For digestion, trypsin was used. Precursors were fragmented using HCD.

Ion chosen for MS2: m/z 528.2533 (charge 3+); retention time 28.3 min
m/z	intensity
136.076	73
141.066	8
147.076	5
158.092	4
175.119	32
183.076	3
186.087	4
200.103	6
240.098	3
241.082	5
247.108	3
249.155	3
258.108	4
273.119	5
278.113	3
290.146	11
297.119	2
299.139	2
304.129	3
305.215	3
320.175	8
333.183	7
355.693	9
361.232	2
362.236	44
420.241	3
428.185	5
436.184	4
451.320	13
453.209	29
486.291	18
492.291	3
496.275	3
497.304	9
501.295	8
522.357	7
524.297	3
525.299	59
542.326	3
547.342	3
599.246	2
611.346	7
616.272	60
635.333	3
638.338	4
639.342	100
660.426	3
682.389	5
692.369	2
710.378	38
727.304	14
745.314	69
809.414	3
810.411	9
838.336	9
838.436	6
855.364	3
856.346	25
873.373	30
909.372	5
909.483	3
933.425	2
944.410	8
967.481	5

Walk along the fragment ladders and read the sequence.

Precursor record: m/z 528.2533 | charge 3+ | neutral mass 1581.738 Da.

y-ion series, C-terminus onward, starting at 19.018 (water plus a proton):
y1 175.119: +156.101 = R
y2 290.146: +115.027 = D
y3 453.209: +163.063 = Y
y4 616.272: +163.063 = Y
y5 745.314: +129.042 = E
y6 873.373: +128.059 = Q
y7 944.410: +71.037 = A
From the final y ion to the whole peptide (MH+): 638.34 = a gap, left open

Reading from the N-terminal end, the b series starts at a proton (1.007):
b1 362.236: +361.229 = G with the terminal +304.21
b2 525.299: +163.063 = Y
b3 639.342: +114.043 = N
b4 710.378: +71.036 = A
b5 838.436: +128.058 = Q
b6 967.481: +129.045 = E

Matched peptide: (tmtpro)-GYNAQEYYDR. Calculated mass: 1581.738 Da.

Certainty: 99%
Interpreted peaks: 136.076 = immonium Y | 158.092 = y1-17 | 175.119 = y1 | 186.087 = internal NA | 200.103 = internal AQ | 240.098 = internal QE-18 | 258.108 = internal QE | 273.119 = y2-17 | 278.113 = internal YN | 290.146 = y2 | 305.215 = intact tag | 362.236 = b1 | 428.185 = y6-18(2+) | 436.184 = y3-17 | 453.209 = y3 | 497.304 = a2 | 525.299 = b2 | 599.246 = y4-17 | 611.346 = a3 | 616.272 = y4 | 639.342 = b3 | 692.369 = b4-18 | 710.378 = b4 | 727.304 = y5-18 | 745.314 = y5 | 838.436 = b5 | 855.364 = y6-18 | 856.346 = y6-17 | 873.373 = y6 | 944.410 = y7 | 967.481 = b6